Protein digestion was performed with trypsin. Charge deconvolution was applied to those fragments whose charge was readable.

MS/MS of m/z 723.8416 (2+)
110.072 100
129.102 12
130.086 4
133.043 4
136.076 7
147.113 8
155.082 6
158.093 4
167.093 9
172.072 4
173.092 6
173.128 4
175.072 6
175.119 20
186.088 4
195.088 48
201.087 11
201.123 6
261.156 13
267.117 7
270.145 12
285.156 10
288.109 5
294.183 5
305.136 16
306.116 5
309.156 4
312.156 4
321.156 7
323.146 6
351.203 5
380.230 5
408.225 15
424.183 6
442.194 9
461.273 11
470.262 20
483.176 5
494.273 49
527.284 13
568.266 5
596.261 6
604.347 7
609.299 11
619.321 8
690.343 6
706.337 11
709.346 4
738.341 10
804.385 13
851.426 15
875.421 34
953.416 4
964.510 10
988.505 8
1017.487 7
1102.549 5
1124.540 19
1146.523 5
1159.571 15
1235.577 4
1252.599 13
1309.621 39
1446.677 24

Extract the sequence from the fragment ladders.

The 2+ precursor at m/z 723.8416 corresponds to a neutral mass of 1445.669 Da.

For the y series, read from the C-terminus and start from water plus a proton (19.018):
y1 175.119: +156.101 = R
y ion 494.273: +319.154 = a gap that fits R + Y (order open)
y ion 609.299: +115.026 = D
y ion 738.341: +129.042 = E
y ion 851.426: +113.085 = L/I
y ion 964.510: +113.084 = L/I
y ion 1124.540: +160.030 = C(+57.02)
y ion 1252.599: +128.059 = Q
y ion 1309.621: +57.022 = G
From the last y ion up to MH+: 137.05 = H

Reading the b ions from the N-terminus, with a proton (1.007) as the start:
b2 195.088: +194.081 = a gap that fits G + H (order open)
b3 323.146: +128.058 = Q
b4 483.176: +160.030 = C(+57.02)
b5 596.261: +113.085 = L/I
b6 709.346: +113.085 = L/I
b8 953.416: +244.070 = a gap that fits D + E, or M(+15.99) + P (order open)

The steps fix HGQC(+57.02)LLED{319.154}R, where a mass stands for residues that they leave open. I and L are not distinguished.

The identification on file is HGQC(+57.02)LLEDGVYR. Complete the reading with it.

GVY accounts for the 319.154 gap (calc. 319.153).
The peptide's calculated mass is 1445.672 Da.

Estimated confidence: 99%
Fragment assignments:
110.072  Imm-H
494.273  y4
195.088  b2
1309.621  y11
1446.677  prec
175.119  y1
1124.540  y9
305.136  b3-H2O
851.426  y7
1252.599  y10
609.299  y5
738.341  y6
964.510  y8
167.093  a2
321.156  y2-NH3
136.076  Imm-Y
323.146  b3
596.261  b5
306.116  b3-NH3
483.176  b4
568.266  a5
953.416  b8
186.088  internal-GQ
1235.577  y10-NH3
158.093  y1-NH3
709.346  b6
133.043  Imm-C(cam)